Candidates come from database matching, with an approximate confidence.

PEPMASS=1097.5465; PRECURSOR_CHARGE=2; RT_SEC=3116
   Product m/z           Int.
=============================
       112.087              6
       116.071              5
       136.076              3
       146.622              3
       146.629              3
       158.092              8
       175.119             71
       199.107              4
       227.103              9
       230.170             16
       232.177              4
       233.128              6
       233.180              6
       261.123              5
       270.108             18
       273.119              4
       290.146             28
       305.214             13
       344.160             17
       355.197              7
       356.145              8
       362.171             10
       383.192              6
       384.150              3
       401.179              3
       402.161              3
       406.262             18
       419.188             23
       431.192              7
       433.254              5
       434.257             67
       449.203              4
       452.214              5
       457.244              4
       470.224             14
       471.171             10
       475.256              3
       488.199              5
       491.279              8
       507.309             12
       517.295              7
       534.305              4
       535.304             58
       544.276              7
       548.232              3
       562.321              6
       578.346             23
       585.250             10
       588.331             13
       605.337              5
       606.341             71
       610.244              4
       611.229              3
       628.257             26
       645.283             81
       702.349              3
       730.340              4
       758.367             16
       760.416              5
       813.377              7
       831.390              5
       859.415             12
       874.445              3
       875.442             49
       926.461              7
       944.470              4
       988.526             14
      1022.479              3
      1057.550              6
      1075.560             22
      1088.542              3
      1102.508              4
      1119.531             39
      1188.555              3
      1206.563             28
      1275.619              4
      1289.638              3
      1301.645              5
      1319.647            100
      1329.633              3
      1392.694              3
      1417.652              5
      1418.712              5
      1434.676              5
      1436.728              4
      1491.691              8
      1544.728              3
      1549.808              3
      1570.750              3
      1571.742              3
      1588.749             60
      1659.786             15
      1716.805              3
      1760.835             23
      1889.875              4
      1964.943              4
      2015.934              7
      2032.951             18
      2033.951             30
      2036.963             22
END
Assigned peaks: 175.119 -> y1 | 290.146 -> y2 | 419.188 -> y3 | 548.232 -> y4 | 645.283 -> y5 | 758.367 -> y6 | 859.415 -> y7 | 1022.479 -> y8 | 1119.531 -> y9 | 1206.563 -> y10 | 1319.647 -> y11 | 1434.676 -> y12 | 1491.691 -> y13 | 1588.749 -> y14 | 1659.786 -> y15 | 1760.835 -> y16 | 434.257 -> b1 | 535.304 -> b2 | 606.341 -> b3 | 760.416 -> b5 | 875.442 -> b6 | 988.526 -> b7 | 1075.560 -> b8 | 1436.728 -> b11 | 1549.808 -> b12 | 158.092 -> y1-NH3 | 273.119 -> y2-NH3 | 401.179 -> y3-H2O | 402.161 -> y3-NH3 | 628.257 -> y5-NH3 | 1102.508 -> y9-NH3 | 1188.555 -> y10-H2O | 1301.645 -> y11-H2O | 1417.652 -> y12-NH3 | 1570.750 -> y14-H2O | 517.295 -> b2-H2O | 588.331 -> b3-H2O | 1057.550 -> b8-H2O | 1418.712 -> b11-H2O | 406.262 -> a1 | 507.309 -> a2 | 578.346 -> a3 | 1088.542 -> p-H2O 2+ | 199.107 -> int. PE-CO | 227.103 -> int. PE | 233.128 -> int. PY-CO | 261.123 -> int. PY | 270.108 -> int. PGD | 344.160 -> int. PYT-H2O | 356.145 -> int. PEE | 362.171 -> int. PYT | 383.192 -> int. PGDI | 449.203 -> int. SPYT | 470.224 -> int. PGDIS | 471.171 -> int. PEED | 475.256 -> int. PYTI | 112.087 -> immonium R-NH3 | 136.076 -> immonium Y | 305.214 -> intact tag | 1571.742 -> y14-H2O isotope
Likeliest peptide: [+304.2071]-ETAPGDISPYTIPEEDR
Probability correct: 99%
Monoisotopic mass: 2193.0762 Da | Mass error: +1.0 ppm | Share of listed intensity explained: 81% | Source protein: Importin-7 (IPO7, O95373) | Location: 72-88 | Species: Homo sapiens | Residues the ladder does not order: none

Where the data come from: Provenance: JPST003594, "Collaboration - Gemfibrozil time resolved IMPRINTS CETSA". Organism(s): Homo sapiens. Recorded for this sample: strain: PC3; fraction: 18. For digestion, trypsin was used. Mass spectrometer Q Exactive, fragmentation HCD.